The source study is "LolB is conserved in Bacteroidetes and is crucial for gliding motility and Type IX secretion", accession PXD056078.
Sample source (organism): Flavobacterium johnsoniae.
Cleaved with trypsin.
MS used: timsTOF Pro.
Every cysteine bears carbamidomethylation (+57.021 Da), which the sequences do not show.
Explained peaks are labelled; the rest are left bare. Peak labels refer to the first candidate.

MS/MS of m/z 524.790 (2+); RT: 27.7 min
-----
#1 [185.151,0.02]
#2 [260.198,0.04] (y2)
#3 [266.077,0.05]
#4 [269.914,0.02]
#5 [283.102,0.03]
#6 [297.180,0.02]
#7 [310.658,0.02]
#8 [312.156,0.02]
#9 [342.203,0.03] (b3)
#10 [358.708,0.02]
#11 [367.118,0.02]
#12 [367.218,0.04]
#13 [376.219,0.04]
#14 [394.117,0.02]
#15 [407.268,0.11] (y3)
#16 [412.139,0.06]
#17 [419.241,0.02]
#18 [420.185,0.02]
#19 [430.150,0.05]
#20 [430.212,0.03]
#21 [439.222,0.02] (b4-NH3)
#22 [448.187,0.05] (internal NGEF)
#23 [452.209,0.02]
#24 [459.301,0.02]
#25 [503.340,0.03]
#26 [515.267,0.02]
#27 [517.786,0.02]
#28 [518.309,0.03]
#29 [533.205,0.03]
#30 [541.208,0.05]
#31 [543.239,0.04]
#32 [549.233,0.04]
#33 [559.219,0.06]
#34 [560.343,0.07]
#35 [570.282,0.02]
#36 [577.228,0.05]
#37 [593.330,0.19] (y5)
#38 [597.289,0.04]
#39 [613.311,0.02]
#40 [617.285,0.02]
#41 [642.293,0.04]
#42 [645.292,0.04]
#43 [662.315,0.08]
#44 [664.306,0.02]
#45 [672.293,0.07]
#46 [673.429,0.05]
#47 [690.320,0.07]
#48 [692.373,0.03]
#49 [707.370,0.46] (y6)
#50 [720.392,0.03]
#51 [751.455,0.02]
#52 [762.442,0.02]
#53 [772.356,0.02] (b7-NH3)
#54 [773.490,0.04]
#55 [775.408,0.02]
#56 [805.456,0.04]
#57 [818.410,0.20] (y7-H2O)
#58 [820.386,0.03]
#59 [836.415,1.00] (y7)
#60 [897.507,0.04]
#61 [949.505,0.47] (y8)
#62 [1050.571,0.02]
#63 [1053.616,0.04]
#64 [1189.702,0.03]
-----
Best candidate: VLENGEFIK
Reliability: 0.99
Next best: none
Elemental formula: C48H77N11O15
Explained intensity: 59%
Backbone bonds with an ion: 6 of 8
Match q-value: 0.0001
Precursor neutral mass: 1047.565 Da
Order taken from the database: G5-E6, I8-K9